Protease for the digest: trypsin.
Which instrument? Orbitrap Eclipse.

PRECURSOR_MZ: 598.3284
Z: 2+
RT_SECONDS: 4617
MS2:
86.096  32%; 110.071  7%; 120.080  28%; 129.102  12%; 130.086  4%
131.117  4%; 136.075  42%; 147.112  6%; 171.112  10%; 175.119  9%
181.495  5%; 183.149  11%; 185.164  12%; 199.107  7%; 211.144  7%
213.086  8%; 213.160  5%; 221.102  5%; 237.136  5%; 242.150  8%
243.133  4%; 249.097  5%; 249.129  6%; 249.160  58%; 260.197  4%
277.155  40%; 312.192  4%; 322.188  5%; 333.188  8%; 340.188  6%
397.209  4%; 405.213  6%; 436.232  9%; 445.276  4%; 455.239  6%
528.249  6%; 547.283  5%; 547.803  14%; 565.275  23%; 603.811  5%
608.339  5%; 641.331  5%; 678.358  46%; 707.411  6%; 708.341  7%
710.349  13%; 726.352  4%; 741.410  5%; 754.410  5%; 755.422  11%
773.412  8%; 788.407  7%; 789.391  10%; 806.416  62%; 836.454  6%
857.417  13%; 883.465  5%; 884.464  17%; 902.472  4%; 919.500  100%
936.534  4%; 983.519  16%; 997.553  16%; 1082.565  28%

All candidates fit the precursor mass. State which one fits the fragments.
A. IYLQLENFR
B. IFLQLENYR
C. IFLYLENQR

A = IYLQLENFR. b and y ions with a match: 9 for A, 2 for B and 2 for C.

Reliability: 0.99
Fragment ions: {"immonium L/I": 86.096, "immonium F": 120.080, "immonium Y": 136.075, "y1": 175.119, "internal LQ": 242.150, "internal LE": 243.133, "a2": 249.160, "b2": 277.155, "y2": 322.188, "internal YLQ": 405.213, "y3": 436.232, "y4": 565.275, "y5": 678.358, "y6-H2O": 788.407, "y6-NH3": 789.391, "y6": 806.416, "y7-NH3": 902.472, "y7": 919.500, "y8": 1082.565}
Probable co-eluting peptide: TPLEIIMYSK (2+, m/z 597.83): y1 147.112, b2 199.107, b3 312.192, y3 397.209, y4 528.249, y5 641.331, y7 883.465